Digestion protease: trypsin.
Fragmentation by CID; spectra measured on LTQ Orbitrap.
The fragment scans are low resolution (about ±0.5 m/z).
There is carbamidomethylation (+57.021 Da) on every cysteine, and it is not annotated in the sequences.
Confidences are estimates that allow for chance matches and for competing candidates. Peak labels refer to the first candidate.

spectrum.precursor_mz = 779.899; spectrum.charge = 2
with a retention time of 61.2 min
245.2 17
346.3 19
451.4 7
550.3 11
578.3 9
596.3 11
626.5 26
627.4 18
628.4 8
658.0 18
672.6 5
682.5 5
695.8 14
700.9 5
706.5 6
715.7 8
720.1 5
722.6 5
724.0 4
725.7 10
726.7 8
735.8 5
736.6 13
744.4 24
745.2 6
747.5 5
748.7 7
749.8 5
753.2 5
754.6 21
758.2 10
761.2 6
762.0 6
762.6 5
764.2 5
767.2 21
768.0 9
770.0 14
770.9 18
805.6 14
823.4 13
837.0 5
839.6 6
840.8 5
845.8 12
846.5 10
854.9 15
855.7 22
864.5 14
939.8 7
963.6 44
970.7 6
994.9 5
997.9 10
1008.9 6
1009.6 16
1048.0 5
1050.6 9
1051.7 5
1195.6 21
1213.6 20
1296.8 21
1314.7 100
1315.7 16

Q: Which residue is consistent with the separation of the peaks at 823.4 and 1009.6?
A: Peak-to-peak difference 186.2; matches tryptophan (W), residue mass 186.1.

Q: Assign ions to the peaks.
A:
y2: 245.2
y3: 346.3
y5: 596.3
y7: 823.4
y8: 1009.6
b4: 451.4
b5: 550.3
b7: 864.5
b8: 963.6
b9: 1050.6
b10: 1213.6
b11: 1314.7
b11++: 658.0
y5-H2O: 578.3
b7-H2O: 846.5
b10-H2O: 1195.6
b11-H2O: 1296.8
y12++ or b6: 736.6
p-H2O++: 770.9
b9 13C: 1051.7
b11 13C: 1315.7

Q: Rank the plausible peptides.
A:
1. SHIIVWQVSYTPE | very strong

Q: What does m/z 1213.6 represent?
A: mz=1213.6; ion=b10; description=the first 10 residues (SHIIVWQVSY), charge 1+